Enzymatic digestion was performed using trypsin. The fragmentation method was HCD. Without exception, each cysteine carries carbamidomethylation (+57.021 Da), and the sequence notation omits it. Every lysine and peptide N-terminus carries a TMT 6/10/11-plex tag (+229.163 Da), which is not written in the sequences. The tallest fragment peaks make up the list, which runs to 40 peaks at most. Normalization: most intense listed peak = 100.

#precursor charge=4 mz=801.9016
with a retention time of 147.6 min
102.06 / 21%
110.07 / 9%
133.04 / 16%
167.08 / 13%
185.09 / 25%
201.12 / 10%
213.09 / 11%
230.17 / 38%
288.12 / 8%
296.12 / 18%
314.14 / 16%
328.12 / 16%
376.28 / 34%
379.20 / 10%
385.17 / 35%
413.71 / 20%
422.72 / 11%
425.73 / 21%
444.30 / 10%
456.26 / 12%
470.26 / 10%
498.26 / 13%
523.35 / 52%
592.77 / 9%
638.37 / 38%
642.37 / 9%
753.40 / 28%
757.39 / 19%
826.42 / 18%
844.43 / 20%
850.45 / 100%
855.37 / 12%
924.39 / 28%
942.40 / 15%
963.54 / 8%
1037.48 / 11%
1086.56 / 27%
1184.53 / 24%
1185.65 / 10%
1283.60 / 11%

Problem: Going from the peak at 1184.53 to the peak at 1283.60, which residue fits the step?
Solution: The spacing of 99.07 matches valine (V), whose residue mass is 99.07.

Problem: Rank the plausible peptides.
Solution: {"TIS[Phospho]EDSIEVLSTCPSEALIPDDFK": 0.98}

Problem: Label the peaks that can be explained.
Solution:
  376.28 y1+
  523.35 y2+
  638.37 y3+
  753.40 y4+
  850.45 y5+
  425.73 y5++
  963.54 y6+
  444.30 b2+
  855.37 b5+
  942.40 b6+
  1184.53 b8+
  1283.60 b9+
  642.37 b4-H3PO4+
  757.39 b5-H3PO4+
  844.43 b6-H3PO4+
  924.39 b6-H2O+
  1037.48 b7-H2O+
  1086.56 b8-H3PO4+
  167.08 int PS-H2O
  185.09 int PS
  201.12 int SI
  213.09 int PD
  288.12 int SEA
  296.12 int PSE-H2O
  314.14 int PSE
  328.12 int PDD
  385.17 int PSEA
  498.26 int PSEAL
  102.06 immonium E
  133.04 immonium C(cam)
  230.17 intact tag

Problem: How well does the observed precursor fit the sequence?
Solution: Computed m/z 801.8973, giving +5.3 ppm error.

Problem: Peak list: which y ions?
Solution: y1, y2, y3, y4, y5 and y6.

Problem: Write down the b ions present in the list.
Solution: b2, b5, b6, b8 and b9.

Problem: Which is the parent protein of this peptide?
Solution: Guanine nucleotide exchange protein SMCR8 (Smcr8, Q3UMB5), residues 510 to 533.